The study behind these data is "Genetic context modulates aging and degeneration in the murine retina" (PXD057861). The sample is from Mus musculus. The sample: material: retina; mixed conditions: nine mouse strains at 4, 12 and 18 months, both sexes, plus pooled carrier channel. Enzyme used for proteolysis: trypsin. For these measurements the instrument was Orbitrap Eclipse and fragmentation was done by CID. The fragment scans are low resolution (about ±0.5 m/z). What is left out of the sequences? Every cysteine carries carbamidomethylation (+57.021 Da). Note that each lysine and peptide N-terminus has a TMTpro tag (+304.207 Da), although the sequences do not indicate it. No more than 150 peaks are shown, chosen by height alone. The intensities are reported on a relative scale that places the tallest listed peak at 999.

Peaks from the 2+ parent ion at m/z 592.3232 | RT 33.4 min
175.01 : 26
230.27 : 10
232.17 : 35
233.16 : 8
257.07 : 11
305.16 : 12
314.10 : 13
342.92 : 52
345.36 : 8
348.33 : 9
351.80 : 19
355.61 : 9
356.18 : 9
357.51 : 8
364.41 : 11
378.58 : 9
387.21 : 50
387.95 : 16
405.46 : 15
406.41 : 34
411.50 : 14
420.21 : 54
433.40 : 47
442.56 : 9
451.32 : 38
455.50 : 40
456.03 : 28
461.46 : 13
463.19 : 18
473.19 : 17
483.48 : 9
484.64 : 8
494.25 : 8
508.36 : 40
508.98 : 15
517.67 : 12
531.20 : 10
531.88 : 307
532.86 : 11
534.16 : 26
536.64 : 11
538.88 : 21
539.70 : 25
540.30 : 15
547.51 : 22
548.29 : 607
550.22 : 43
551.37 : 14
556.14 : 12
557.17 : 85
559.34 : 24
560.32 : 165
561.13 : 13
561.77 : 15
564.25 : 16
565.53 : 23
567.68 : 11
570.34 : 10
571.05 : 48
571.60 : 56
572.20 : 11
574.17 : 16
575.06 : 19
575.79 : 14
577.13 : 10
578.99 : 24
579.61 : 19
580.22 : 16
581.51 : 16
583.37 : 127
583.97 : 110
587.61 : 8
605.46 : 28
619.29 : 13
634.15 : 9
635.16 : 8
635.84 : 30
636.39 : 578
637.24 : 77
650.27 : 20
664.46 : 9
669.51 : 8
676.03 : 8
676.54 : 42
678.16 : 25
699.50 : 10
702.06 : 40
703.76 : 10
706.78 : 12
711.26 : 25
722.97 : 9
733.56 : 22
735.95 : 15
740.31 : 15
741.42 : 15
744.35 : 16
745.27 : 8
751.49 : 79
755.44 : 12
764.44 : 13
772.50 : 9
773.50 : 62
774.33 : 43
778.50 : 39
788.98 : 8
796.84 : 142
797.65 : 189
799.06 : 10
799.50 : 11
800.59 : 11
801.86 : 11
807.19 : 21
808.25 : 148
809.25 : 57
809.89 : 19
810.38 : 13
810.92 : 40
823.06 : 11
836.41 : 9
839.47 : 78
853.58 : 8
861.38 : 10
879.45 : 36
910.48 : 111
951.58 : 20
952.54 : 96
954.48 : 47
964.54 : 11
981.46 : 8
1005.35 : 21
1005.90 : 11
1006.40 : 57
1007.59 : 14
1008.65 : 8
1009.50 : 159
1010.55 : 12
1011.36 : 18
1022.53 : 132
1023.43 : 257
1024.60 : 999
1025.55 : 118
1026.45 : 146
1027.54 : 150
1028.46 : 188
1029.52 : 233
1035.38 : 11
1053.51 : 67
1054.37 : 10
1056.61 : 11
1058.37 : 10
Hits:
1) QDYQAVR (very strong, 98%)
Theoretical neutral mass: 1182.6318 Da; Mass error: +0.1 ppm; Bonds covered: 5 of 6; Source protein: Plasma membrane calcium-transporting ATPase 4 (Atp2b4, Q6Q477); Position in protein: 549-555; Species: Mus musculus
Annotation:
* 175.01 = y1
* 636.39 = y5
* 751.49 = y6
* 433.40 = b1
* 548.29 = b2
* 839.47 = b4
* 910.48 = b5
* 1009.50 = b6
* 583.37 = precursor-H2O++
* 637.24 = y5 isotope
* 1010.55 = b6 isotope